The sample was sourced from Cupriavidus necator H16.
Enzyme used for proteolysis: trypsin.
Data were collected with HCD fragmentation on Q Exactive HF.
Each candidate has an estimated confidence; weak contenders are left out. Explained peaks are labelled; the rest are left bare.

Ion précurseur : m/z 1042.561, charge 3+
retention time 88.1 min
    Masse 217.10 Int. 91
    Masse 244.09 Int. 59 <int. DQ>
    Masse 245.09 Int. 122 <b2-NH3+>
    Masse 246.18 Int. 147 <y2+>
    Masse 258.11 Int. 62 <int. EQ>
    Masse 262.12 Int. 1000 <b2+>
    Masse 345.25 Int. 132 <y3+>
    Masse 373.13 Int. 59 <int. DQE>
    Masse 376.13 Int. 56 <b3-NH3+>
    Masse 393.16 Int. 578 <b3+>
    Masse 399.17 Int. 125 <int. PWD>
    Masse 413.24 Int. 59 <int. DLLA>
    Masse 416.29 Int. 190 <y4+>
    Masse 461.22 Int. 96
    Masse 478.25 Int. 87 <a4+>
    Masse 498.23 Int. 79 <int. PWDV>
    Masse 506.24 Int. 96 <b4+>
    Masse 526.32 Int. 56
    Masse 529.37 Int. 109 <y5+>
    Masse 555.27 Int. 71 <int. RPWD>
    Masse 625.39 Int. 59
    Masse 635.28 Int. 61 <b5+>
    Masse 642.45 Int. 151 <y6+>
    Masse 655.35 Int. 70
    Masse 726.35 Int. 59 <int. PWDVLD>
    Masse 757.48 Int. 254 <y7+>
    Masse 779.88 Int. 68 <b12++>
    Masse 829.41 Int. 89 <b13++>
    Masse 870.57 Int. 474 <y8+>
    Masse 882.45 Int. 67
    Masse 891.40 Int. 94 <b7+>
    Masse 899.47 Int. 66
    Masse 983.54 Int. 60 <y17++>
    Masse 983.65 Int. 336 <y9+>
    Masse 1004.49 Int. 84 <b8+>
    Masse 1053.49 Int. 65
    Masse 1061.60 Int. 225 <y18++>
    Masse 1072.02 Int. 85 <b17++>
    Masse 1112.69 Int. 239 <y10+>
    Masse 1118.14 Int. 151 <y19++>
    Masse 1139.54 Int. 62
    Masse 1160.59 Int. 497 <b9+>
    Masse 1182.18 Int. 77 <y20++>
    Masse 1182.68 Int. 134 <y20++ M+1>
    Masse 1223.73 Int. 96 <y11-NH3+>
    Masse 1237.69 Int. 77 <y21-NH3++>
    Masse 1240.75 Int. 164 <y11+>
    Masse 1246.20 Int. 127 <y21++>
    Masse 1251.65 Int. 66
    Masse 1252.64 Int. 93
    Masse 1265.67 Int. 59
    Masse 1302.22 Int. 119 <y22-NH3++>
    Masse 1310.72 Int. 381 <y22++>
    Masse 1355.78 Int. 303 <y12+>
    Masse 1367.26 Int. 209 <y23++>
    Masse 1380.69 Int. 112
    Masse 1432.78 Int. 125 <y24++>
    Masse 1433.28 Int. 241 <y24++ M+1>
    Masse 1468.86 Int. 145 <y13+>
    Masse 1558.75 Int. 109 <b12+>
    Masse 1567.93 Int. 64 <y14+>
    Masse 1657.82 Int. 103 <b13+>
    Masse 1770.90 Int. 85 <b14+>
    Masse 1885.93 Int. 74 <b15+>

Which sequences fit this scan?
FNMIEQQIRPWDVLDQEILDLLAVVK [0.99]